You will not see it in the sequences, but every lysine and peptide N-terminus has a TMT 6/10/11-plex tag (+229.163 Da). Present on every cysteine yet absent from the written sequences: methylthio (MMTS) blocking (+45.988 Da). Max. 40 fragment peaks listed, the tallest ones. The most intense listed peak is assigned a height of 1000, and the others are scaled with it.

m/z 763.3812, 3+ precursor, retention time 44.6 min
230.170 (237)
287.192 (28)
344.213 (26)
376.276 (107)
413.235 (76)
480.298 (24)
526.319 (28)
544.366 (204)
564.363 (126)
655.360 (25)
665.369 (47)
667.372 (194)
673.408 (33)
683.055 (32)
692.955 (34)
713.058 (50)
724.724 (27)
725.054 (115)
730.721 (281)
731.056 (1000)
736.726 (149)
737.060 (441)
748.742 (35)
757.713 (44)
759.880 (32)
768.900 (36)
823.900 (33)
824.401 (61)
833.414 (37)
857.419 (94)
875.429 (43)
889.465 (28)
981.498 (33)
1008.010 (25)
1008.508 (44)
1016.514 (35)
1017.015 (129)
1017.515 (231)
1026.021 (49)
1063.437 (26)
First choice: GGS[Phospho]LESDGCPKEPAK
Probability correct: 98%
Also possible: none
Modifications: phosphorylation on S3; Molecular formula: C85[13C]12H162N20[15N]3O33PS2; Protein match: Methyl-CpG-binding protein 2 (Mecp2, Q9Z2D6); Location: 419-433; Neutral mass: 2287.122 Da
Ions assigned: 376.276 = y1+, 544.366 = y3+, 673.408 = y4+, 564.363 = y6++, 667.372 = y8++, 889.465 = y12++, 287.192 = b1+, 344.213 = b2+, 413.235 = b3-H3PO4+, 526.319 = b4-H3PO4+, 655.360 = b5-H3PO4+, 857.419 = b7-H3PO4+, 1063.437 = b9-H3PO4+, 823.900 = b12-H3PO4++, 730.721 = precursor-H3PO4+++, 230.170 = tag ion, 824.401 = b12-H3PO4++ 13C

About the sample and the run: The sample was taken from Mus musculus. The sample: strain: C57BL/6J; material: quadriceps muscle; extract: TiO2 phosphopeptide enrichment (acetyl-lysine flow-through); sex: male; mixed groups: young, aged, aged + Corylin, pooled reference. Cleaved with trypsin. What were the spectra measured on? Orbitrap Fusion Lumos.